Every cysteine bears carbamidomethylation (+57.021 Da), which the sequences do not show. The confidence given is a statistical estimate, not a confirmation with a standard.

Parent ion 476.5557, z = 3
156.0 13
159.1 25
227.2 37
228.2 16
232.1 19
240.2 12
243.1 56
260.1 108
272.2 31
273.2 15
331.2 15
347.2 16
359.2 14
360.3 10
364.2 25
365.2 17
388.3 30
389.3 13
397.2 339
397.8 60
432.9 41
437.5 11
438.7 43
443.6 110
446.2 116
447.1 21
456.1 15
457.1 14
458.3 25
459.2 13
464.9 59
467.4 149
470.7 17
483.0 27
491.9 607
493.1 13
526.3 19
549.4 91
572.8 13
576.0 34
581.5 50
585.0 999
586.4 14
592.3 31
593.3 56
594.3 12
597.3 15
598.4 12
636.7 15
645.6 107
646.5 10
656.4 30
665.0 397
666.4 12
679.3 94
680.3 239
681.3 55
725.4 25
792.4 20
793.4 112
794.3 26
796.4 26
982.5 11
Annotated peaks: [(260.1, "b_2"), (443.6, "y_7++ or y_11+++"), (446.2, "b_4"), (447.1, "b_4 M+1"), (491.9, "y_8++"), (549.4, "y_9++"), (576.0, "y_10-H2O++"), (585.0, "y_10++"), (665.0, "y_11++"), (725.4, "y_6")]
Peptide candidates:
* VCADPCQAHRTL - 99%
PTMs: only the fixed ones
Molecular formula: C57H94N20O19S2
Theoretical neutral mass: 1426.6446 Da
Share of listed intensity explained: 54%
Backbone bonds with an ion: 5 of 11
Stretches of unproven order: P5-C6, Q7-L12

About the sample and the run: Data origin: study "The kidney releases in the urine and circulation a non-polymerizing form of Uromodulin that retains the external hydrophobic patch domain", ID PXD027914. Source species: Homo sapiens. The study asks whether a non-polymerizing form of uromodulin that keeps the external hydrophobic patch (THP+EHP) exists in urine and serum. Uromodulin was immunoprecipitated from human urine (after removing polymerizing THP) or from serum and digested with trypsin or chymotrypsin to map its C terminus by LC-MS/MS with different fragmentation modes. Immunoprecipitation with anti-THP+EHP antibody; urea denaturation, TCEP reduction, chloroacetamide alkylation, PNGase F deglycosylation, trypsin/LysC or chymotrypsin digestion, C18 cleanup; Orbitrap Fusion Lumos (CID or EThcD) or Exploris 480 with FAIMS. The digest was prepared with chymotrypsin. Fragmentation type: CID. Expect fragment mass errors of up to 0.5 m/z.